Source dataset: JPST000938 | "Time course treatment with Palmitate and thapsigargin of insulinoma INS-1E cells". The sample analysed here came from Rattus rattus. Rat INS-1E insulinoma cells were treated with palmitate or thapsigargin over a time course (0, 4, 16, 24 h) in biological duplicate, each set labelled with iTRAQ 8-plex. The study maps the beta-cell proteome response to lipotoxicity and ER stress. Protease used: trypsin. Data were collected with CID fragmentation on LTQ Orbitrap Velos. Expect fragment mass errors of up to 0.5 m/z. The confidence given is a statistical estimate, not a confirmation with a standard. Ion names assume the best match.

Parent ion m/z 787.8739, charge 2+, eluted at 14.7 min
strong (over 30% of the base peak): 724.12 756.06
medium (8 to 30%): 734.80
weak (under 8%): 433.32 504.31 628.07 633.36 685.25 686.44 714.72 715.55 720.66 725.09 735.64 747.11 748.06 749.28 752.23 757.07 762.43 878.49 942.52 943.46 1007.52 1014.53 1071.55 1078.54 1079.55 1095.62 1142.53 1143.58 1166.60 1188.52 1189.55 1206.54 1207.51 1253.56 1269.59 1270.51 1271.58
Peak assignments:
- b1, 433.32
- b2, 504.31
- b3, 633.36
- b4, 762.43
- b7-NH3, 1078.54
- b7-NH3 isotope, 1079.55
- y10, 1142.53
- y10 isotope, 1143.58
- b8, 1166.60
- b9, 1253.56
ID: [iTRAQ8plex]-QAEESM[Oxidation]VASM[Oxidation]R, very likely, 90%
Monoisotopic mass: 1573.7383 Da; Error: -3.2 ppm; Intensity explained: 12%; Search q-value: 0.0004; Measured neutral mass: 1573.733 Da; Order taken from the database: S5-A8, M10-R11